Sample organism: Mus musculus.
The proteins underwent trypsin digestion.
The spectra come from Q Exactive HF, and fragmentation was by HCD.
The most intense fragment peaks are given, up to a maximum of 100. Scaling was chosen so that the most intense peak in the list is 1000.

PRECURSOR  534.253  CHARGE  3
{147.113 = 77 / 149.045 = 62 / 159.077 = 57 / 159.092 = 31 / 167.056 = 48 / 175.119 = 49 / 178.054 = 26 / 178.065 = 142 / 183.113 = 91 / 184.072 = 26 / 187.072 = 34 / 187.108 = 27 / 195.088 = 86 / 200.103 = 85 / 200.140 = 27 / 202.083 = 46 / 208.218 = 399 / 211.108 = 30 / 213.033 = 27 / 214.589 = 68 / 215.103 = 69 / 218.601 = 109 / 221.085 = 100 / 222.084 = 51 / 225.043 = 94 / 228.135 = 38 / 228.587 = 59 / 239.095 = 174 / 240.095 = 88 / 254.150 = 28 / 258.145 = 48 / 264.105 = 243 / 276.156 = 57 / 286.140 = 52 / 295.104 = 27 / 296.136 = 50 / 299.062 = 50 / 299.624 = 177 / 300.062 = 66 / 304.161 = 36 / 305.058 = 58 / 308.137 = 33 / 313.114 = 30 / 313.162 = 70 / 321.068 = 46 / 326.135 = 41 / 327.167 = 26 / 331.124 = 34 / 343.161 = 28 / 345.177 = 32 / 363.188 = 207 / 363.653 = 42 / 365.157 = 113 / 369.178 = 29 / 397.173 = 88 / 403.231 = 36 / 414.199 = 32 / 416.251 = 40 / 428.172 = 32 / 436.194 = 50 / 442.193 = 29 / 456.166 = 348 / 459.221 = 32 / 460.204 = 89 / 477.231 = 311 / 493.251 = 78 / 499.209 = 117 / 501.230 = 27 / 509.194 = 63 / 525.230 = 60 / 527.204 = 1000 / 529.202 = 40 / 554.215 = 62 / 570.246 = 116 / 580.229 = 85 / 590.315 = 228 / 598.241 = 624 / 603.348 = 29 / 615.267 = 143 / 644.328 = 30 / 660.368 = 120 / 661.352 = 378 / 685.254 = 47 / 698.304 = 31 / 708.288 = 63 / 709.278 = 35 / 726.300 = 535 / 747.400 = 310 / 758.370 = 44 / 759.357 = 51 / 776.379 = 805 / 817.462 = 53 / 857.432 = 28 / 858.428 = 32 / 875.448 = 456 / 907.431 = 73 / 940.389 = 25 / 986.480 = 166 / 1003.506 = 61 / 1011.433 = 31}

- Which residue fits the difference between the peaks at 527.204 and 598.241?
  Spacing 71.037 -> alanine (A), residue mass 71.037.

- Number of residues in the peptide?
  15 residues long.

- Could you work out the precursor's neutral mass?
  Subtract 1.00728 from the m/z and multiply the result by 3: 1599.737 Da.

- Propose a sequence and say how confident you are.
  HGTC(+57.02)AAQVDALNSEK
Conf.: firm
Lower-ranked matches: none in contention

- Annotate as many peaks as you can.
  147.113 = y1, 159.077 = internal GT, 184.072 = internal NS-H2O, 187.072 = internal DA, 187.108 = internal VD-CO, 195.088 = b2, 200.103 = internal AQ, 200.140 = internal QV-CO, 202.083 = internal NS, 215.103 = internal VD, 228.135 = internal QV, 228.587 = b4++, 258.145 = y2-H2O, 264.105 = b5++, 276.156 = y2, 286.140 = internal VDA, 296.136 = b3, 299.624 = b6++, 313.114 = internal NSE-H2O, 331.124 = internal NSE, 343.161 = internal QVD, 345.177 = y3-H2O, 363.188 = y3, 363.653 = b7++, 414.199 = internal AQVD, 428.172 = a4, 456.166 = b4, 459.221 = y4-H2O, 460.204 = y4-NH3, 477.231 = y4, 493.251 = y9-H2O++, 499.209 = a5, 509.194 = b5-H2O, 527.204 = b5, 570.246 = a6, 580.229 = b6-H2O, 590.315 = y5, 598.241 = b6, 644.328 = y6-NH3, 661.352 = y6, 698.304 = a7, 708.288 = b7-H2O, 709.278 = b7-NH3, 726.300 = b7, 758.370 = y7-H2O, 759.357 = y7-NH3, 776.379 = y7, 857.432 = y8-H2O, 858.428 = y8-NH3, 875.448 = y8, 940.389 = b9, 986.480 = y9-NH3, 1003.506 = y9, 1011.433 = b10